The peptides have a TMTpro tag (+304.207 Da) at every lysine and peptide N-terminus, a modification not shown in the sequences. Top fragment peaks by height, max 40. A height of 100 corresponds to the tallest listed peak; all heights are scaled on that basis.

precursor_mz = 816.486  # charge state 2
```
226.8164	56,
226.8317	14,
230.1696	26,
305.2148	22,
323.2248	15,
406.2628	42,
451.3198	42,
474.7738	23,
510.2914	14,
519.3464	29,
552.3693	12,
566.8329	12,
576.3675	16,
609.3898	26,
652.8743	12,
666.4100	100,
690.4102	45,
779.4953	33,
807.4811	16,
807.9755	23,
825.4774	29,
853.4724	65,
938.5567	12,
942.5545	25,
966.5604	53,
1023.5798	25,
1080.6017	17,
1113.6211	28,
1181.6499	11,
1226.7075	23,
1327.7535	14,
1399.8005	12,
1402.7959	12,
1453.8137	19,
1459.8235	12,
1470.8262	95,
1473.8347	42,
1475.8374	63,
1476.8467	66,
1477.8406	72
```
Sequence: TLGNYLGGTK 99%
PTMs: only the fixed ones
Matched intensity: 53%
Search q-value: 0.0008
Measured neutral mass: 1630.957 Da
Residues whose order the peaks leave open: none
Peak assignments: 305.2148 = whole tag | 406.2628 = b1 | 451.3198 = y1 | 519.3464 = b2 | 552.3693 = y2 | 576.3675 = b3 | 609.3898 = y3 | 666.4100 = y4 | 690.4102 = b4 | 779.4953 = y5 | 807.4811 = prec-H2O²⁺ | 807.9755 = prec-NH3²⁺ | 825.4774 = a5 | 853.4724 = b5 | 942.5545 = y6 | 966.5604 = b6 | 1023.5798 = b7 | 1080.6017 = b8 | 1113.6211 = y8 | 1181.6499 = b9 | 1226.7075 = y9

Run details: Proteolysis was carried out with trypsin. The mass spectrometer used for acquisition was Orbitrap Fusion Lumos.